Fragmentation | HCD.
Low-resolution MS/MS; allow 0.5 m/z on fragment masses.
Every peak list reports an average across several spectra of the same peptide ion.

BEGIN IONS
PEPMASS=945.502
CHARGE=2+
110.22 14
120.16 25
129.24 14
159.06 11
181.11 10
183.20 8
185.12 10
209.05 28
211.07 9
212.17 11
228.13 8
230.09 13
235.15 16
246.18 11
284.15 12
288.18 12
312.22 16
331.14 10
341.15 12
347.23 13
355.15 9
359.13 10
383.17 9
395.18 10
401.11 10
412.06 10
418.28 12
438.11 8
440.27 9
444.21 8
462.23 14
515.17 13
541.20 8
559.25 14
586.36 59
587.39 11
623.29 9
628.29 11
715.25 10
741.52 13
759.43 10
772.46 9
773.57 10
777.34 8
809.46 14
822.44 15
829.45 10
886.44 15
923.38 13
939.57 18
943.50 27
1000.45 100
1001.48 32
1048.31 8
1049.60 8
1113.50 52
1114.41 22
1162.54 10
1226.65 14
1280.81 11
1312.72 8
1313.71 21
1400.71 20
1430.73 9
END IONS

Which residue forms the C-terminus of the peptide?
Lysine (K).

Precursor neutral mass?
The expression (m/z − 1.00728) × 2 evaluates to 1888.989 Da.

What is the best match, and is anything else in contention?
1. AASFLSSLLGGGGGEPAATVK	99%

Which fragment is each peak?
y2 246.18 | y3 347.23 | y4 418.28 | y6 586.36 | y7 715.25 | y8 772.46 | y9 829.45 | y10 886.44 | y11 943.50 | y12 1000.45 | y13 1113.50 | y14 1226.65 | y15 1313.71 | y16 1400.71 | b3 230.09 | b8 777.34 | y2-H2O 228.13 | b3-H2O 212.17 | b4-H2O 359.13 | b6-H2O 559.25 | b8-H2O 759.43 | a5 462.23 | imm F 120.16 | y6 iso1 587.39 | y12 iso1 1001.48 | y13 iso1 1114.41

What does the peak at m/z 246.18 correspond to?
The peak at m/z 246.18 is y2: the last 2 residues (VK), charge 1+.

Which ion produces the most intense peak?
m/z: 1000.45 | Ion: y12 | Description: the last 12 residues (GGGGGEPAATVK), charge 1+

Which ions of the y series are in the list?
y2, y3, y4, y6, y7, y8, y9, y10, y11, y12, y13, y14, y15 and y16.